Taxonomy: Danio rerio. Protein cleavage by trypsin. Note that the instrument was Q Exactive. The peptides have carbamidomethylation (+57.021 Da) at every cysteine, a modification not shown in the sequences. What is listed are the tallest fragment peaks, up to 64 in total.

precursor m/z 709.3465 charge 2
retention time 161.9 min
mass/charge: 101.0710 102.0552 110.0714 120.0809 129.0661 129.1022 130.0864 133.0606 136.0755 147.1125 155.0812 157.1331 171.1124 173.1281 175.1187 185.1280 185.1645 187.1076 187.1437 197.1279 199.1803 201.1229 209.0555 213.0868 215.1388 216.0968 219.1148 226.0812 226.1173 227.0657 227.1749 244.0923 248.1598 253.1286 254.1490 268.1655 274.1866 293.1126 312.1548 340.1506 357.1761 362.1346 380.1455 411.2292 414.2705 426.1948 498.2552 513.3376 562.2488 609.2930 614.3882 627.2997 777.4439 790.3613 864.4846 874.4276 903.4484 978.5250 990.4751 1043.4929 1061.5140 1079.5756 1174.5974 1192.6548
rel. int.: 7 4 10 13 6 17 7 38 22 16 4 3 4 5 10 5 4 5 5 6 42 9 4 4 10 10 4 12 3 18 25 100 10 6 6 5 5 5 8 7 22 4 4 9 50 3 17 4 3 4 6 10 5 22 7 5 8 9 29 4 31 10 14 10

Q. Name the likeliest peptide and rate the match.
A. DQLASLYESYTK
Confidence: very strong, 99%

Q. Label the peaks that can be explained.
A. 147.1125 is y1 | 248.1598 is y2 | 498.2552 is y4 | 627.2997 is y5 | 790.3613 is y6 | 903.4484 is y7 | 990.4751 is y8 | 1061.5140 is y9 | 1174.5974 is y10 | 244.0923 is b2 | 357.1761 is b3 | 129.1022 is y1-H2O | 130.0864 is y1-NH3 | 609.2930 is y5-H2O | 226.0812 is b2-H2O | 227.0657 is b2-NH3 | 340.1506 is b3-NH3 | 216.0968 is a2 | 157.1331 is int(LA-CO) | 173.1281 is int(SL-CO) | 185.1280 is int(LA) | 201.1229 is int(SL) | 293.1126 is int(YE) | 362.1346 is int(YES-H2O) | 380.1455 is int(YES) | 101.0710 is imm. Q | 102.0552 is imm. E | 136.0755 is imm. Y
Probably mixed in: LILTNSYTVPGLK/2 at m/z 709.92, with 227.1749 is b2 | 414.2705 is y4 | 513.3376 is y5 | 614.3882 is y6 | 777.4439 is y7 | 864.4846 is y8 | 978.5250 is y9 | 1079.5756 is y10 | 1192.6548 is y11